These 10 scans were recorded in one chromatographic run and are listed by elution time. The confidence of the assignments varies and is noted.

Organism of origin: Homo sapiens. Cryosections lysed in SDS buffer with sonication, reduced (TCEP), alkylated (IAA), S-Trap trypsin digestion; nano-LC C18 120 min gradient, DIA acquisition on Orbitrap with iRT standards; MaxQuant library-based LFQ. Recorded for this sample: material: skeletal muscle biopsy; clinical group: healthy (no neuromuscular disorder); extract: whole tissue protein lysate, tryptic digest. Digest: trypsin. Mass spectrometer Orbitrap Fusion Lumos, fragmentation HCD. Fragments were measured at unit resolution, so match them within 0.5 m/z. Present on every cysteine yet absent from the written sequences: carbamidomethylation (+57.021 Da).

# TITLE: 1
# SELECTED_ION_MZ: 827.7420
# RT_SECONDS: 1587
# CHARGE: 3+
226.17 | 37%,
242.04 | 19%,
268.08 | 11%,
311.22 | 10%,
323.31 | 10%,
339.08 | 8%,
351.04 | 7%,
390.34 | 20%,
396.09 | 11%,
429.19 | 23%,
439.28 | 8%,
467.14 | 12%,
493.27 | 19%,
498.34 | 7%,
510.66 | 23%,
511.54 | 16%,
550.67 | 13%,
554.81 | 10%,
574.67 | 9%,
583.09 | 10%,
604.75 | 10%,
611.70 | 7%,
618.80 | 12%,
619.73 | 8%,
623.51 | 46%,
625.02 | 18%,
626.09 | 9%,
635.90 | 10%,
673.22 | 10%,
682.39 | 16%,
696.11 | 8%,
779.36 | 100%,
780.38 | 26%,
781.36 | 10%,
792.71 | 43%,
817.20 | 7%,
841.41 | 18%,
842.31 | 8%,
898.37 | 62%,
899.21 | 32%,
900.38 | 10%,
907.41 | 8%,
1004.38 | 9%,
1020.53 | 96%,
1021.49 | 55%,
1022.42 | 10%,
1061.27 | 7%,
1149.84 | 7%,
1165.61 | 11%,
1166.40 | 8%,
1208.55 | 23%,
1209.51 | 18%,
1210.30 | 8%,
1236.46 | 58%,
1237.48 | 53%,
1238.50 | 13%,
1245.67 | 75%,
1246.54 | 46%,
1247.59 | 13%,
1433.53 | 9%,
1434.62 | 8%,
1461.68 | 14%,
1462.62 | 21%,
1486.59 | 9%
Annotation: no ion series assigned
Proposed sequence: no reliable match

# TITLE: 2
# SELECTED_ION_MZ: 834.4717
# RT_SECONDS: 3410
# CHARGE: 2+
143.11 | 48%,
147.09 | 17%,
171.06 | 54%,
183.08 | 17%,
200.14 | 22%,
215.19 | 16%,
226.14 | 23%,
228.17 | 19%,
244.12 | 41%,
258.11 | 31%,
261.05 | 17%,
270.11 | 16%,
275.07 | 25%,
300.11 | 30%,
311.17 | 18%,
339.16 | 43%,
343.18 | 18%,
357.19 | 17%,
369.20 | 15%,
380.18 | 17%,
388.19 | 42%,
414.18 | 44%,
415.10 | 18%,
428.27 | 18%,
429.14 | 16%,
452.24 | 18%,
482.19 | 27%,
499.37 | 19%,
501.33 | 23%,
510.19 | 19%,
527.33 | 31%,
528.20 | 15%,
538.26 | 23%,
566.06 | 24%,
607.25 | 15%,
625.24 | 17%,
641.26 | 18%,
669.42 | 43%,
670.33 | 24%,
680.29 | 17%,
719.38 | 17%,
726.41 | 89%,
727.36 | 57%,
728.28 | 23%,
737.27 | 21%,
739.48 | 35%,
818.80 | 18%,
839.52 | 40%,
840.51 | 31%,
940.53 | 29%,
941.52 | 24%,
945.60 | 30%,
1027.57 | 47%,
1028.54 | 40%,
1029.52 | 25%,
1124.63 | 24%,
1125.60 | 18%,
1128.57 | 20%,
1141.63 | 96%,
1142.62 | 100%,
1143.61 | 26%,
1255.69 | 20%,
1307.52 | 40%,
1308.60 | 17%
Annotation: no ion series assigned
Proposed sequence: no peptide assigned

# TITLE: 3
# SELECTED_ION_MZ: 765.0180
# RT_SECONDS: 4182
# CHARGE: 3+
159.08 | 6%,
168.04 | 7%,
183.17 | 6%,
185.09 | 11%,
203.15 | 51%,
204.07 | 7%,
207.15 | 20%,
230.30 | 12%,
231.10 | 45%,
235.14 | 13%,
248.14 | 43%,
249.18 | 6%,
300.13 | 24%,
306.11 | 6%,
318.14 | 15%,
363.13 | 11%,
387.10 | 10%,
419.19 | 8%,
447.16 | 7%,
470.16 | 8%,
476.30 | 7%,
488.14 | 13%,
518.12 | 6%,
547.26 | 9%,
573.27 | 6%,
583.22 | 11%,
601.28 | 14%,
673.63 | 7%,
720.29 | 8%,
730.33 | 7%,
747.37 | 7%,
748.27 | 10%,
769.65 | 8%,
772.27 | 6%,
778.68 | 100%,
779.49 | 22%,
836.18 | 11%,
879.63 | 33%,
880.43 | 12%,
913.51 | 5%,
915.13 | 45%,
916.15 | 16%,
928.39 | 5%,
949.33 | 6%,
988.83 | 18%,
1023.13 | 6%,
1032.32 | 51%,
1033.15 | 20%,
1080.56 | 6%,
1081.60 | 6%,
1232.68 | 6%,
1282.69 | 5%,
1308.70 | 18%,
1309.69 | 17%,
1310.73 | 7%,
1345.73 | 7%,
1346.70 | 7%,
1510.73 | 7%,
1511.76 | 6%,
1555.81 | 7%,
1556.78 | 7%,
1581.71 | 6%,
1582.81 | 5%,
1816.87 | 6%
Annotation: no ion series assigned
Proposed sequence: no reliable match

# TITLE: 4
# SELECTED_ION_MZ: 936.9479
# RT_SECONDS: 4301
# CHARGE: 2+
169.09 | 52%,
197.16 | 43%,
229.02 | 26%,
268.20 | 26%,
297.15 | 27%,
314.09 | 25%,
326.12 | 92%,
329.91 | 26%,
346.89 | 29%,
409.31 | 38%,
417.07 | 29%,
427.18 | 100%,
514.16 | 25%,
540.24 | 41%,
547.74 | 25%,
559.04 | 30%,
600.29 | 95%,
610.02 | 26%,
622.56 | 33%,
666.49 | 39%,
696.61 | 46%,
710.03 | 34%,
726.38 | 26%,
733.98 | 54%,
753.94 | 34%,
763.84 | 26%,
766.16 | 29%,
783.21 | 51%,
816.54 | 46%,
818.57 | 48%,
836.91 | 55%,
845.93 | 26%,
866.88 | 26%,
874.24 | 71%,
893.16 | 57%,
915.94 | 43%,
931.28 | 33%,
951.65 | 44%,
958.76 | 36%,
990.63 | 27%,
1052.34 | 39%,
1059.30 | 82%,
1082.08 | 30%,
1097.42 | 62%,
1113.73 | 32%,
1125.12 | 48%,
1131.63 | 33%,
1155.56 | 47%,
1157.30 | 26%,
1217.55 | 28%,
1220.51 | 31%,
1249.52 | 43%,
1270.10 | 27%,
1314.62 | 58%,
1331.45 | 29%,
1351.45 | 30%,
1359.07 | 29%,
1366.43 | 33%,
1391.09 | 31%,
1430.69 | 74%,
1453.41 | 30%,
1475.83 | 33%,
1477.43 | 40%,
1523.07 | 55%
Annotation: no ion series assigned
Proposed sequence: no reliable match

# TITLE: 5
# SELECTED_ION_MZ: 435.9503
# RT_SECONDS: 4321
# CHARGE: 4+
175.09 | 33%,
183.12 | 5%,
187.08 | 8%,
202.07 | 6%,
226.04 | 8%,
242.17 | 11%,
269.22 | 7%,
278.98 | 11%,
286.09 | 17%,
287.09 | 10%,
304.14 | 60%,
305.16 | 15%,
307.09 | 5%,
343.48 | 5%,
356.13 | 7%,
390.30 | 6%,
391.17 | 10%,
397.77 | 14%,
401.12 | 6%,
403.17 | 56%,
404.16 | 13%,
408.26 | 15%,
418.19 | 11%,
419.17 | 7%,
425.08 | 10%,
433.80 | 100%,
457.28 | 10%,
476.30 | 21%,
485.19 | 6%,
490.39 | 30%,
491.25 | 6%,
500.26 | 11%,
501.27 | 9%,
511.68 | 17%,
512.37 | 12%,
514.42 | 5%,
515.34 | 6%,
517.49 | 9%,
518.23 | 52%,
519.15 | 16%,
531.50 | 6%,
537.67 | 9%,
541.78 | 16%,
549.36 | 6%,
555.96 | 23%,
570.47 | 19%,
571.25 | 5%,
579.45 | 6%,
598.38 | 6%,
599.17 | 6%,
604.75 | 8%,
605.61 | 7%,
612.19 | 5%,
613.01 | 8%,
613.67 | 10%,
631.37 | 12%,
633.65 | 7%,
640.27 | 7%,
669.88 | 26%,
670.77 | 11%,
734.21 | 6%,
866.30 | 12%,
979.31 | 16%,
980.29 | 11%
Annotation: no ion series assigned
Proposed sequence: unassigned

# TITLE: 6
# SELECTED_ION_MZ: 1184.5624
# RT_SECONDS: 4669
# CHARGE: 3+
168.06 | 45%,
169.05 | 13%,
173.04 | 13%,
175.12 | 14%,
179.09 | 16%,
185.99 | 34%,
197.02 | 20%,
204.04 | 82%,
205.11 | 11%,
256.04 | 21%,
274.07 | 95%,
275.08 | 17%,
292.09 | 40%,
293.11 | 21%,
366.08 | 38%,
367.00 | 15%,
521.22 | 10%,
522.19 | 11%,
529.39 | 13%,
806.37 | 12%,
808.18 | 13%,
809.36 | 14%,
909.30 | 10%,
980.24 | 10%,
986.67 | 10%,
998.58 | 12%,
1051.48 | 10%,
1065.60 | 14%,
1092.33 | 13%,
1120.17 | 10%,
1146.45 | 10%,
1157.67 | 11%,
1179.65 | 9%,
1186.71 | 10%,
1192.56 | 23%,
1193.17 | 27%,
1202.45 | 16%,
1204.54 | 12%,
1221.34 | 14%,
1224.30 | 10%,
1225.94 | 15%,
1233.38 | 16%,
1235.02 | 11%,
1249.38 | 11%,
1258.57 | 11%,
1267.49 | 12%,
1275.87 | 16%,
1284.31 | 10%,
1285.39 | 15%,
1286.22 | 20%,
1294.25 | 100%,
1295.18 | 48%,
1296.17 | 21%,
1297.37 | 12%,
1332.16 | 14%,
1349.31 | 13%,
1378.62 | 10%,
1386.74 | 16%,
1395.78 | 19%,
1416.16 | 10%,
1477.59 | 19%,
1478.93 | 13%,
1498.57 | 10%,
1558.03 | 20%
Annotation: no ion series assigned
Proposed sequence: unknown

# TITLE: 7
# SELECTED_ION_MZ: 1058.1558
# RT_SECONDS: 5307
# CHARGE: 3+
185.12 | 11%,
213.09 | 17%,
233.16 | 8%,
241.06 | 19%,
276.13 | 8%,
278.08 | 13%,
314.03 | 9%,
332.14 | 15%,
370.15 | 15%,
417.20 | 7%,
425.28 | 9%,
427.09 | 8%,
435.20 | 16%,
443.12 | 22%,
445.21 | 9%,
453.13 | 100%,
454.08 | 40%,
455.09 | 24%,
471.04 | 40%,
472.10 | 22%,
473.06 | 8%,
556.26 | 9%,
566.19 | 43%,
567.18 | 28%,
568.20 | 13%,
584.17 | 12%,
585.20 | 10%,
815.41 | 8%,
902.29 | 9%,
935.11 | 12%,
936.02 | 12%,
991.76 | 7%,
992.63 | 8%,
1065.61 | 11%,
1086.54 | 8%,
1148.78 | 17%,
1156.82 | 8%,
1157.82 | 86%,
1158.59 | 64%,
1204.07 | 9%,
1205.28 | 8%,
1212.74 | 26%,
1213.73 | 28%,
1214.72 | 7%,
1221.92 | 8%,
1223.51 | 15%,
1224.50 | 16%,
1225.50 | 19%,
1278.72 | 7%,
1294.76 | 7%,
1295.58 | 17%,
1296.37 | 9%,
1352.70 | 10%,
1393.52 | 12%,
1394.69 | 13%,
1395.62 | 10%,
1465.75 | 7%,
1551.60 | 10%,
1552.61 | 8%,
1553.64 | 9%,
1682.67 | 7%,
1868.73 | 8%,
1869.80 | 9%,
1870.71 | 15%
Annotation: no ion series assigned
Proposed sequence: no confident match

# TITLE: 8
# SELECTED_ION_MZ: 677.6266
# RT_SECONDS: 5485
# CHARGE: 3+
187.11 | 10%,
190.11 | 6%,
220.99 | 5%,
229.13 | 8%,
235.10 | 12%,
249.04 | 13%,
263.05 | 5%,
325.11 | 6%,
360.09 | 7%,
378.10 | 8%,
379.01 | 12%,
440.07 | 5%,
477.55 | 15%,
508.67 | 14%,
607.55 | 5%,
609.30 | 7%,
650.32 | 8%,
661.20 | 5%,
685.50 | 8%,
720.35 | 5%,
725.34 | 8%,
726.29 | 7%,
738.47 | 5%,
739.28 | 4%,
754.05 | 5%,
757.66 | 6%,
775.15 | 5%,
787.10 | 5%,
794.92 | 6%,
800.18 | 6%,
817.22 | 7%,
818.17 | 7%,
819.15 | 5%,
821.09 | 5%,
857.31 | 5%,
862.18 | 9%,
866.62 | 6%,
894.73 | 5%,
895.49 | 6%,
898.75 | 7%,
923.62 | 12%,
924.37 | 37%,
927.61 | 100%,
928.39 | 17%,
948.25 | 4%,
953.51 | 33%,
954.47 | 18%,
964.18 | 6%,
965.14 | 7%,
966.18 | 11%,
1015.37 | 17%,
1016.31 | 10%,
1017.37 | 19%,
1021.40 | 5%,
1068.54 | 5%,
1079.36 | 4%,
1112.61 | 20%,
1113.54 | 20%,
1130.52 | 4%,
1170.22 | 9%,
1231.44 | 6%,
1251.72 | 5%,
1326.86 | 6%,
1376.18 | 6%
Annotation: no ion series assigned
Proposed sequence: no reliable match

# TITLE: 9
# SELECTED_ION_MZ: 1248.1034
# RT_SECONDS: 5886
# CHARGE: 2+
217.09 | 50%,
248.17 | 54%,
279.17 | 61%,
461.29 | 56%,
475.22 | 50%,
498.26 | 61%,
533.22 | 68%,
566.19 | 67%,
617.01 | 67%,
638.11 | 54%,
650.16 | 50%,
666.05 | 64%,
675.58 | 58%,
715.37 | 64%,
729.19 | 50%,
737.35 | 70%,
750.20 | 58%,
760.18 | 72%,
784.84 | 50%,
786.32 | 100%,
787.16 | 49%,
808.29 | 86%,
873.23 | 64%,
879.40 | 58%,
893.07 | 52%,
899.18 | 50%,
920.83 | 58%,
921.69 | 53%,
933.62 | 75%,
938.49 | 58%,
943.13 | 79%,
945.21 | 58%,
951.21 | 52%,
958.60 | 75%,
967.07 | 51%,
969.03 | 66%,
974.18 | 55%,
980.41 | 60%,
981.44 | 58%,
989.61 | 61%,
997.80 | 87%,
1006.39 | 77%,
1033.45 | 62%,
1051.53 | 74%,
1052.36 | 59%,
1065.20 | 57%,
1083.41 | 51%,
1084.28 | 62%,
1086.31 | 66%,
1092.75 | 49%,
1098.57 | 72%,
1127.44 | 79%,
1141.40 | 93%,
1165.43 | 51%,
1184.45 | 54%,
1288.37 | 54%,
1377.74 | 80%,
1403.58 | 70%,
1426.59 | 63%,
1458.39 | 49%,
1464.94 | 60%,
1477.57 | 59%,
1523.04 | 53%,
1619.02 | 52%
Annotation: no ion series assigned
Proposed sequence: not identified

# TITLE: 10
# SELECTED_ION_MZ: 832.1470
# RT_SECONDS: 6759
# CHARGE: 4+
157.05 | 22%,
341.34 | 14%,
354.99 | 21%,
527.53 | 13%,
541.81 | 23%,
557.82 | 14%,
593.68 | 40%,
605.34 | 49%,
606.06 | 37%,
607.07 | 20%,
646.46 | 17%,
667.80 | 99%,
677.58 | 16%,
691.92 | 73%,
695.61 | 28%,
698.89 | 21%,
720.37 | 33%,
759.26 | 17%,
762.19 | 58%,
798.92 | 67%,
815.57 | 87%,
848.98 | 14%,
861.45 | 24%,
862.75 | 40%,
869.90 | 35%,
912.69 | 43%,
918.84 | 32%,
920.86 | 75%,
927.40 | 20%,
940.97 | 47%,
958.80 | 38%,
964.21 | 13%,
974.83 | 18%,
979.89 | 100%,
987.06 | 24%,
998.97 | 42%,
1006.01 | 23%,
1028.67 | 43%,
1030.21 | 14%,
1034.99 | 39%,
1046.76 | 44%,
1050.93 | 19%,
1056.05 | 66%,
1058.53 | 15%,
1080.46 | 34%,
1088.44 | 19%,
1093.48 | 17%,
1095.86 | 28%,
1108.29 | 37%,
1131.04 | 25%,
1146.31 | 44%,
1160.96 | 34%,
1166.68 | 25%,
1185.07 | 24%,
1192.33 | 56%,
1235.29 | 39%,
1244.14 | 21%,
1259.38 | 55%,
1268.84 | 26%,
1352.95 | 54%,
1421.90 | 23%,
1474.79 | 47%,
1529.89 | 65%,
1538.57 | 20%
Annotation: no ion series assigned
Proposed sequence: none found